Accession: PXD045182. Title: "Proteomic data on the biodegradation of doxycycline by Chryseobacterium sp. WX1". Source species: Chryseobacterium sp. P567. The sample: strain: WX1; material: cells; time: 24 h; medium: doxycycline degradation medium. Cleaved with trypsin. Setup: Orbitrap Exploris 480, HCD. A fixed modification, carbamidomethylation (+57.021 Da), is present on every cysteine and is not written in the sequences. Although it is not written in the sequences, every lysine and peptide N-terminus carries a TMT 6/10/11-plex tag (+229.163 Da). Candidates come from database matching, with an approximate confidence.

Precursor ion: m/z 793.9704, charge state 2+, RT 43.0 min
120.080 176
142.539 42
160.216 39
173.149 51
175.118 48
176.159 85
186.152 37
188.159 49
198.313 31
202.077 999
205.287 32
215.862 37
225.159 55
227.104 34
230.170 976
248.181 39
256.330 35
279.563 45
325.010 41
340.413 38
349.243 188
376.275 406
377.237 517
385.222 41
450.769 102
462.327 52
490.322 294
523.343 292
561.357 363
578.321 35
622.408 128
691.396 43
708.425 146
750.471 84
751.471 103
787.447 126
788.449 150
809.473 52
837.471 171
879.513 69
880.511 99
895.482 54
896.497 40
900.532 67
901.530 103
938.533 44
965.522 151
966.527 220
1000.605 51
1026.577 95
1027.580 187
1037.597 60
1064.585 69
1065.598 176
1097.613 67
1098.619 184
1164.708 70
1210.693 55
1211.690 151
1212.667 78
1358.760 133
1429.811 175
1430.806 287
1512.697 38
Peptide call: FLAFEQVFK (confidence 99%)
Modifications: only the fixed ones | Chemical formula: C73[13C]8H121N13[15N]2O17 | Theoretical neutral mass: 1585.9274 Da | Explained intensity: 49% | Cleavages seen: 8 of 8 | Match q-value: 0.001 | Order not fixed by the main ion series: none
Ions assigned: imm F (120.080), whole tag (230.170), a1 (349.243), y1 (376.275), b1 (377.237), a2 (462.327), b2 (490.322), y2 (523.343), b3 (561.357), y3 (622.408), b4 (708.425), y4 (750.471), a5 (809.473), b5 (837.471), y5 (879.513), b6 (965.522), y6 (1026.577), b7 (1064.585), y7 (1097.613), y8 (1210.693)